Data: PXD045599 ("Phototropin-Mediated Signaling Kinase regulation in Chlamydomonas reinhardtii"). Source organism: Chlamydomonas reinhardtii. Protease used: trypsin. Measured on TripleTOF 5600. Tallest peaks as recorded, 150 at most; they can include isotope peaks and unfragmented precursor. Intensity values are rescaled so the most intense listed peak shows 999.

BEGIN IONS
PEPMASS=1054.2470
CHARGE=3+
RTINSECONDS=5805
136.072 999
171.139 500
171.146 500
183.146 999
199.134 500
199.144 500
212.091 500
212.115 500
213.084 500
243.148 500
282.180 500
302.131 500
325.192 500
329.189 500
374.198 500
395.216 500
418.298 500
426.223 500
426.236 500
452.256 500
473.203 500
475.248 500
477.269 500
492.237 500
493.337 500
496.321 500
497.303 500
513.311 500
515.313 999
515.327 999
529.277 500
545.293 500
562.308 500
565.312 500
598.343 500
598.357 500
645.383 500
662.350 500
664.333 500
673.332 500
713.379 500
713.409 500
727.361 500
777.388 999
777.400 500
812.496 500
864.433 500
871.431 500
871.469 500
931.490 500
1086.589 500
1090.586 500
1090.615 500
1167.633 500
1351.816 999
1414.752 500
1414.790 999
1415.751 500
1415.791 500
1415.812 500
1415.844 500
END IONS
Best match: VVSPDPIYLTVYSVNVPNLTLVDM(ox)PGLTK
Match probability: 0.90
Mods: oxidation on M24 | Theoretical neutral mass: 3159.6777 Da | Precursor error: +13.1 ppm | Matched intensity: 21% | Protein match: Dynamin-related GTPase (CHLRE_05g245950v5, A0A2K3DS62) | Location: 123-151 | Organism: Chlamydomonas reinhardtii | Precursor neutral mass: 3159.719 Da
Identified fragments: a_2 = 171.146; b_2 = 199.144; y_5-H2O = 497.303; y_5 = 515.313; y_6-CH4SO = 598.357; y_6 = 662.350; y_7-CH4SO = 713.379; y_7 = 777.388; b_8 = 871.469; y_10 = 1090.586; y_13 = 1414.752; y_13 isotope = 1415.751